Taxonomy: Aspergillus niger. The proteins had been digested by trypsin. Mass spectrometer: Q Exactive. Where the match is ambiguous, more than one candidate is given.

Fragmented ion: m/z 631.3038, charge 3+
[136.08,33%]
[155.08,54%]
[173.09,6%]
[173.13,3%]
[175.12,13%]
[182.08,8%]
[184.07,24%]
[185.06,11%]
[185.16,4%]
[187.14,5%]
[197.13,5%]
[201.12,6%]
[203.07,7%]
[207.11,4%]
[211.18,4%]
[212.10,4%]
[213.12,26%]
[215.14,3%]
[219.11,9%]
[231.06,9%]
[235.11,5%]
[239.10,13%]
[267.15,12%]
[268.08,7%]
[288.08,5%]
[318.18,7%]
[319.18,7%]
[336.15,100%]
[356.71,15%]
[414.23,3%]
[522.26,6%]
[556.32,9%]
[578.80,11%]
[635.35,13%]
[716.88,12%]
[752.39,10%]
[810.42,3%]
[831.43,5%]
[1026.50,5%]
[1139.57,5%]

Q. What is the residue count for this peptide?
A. 17 residues in total.

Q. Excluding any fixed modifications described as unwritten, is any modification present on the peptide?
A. No.

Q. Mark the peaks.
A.
m/z 175.12: y1
m/z 556.32: y5
m/z 356.71: y6 2+
m/z 414.23: y7 2+
m/z 522.26: y9 2+
m/z 578.80: y10 2+
m/z 635.35: y11 2+
m/z 716.88: y12 2+
m/z 752.39: y13 2+
m/z 831.43: y15 2+
m/z 231.06: b2
m/z 288.08: b3
m/z 810.42: y7-NH3
m/z 1026.50: y9-NH3
m/z 1139.57: y10-NH3
m/z 203.07: a2
m/z 336.15: internal TAY
m/z 136.08: imm. Y

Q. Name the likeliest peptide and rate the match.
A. DDGTAYLLSEDRPNGLR (very strong)

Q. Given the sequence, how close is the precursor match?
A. By calculation the m/z is 631.3097, which means an error of -9.3 ppm.

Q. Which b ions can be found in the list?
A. b2 and b3.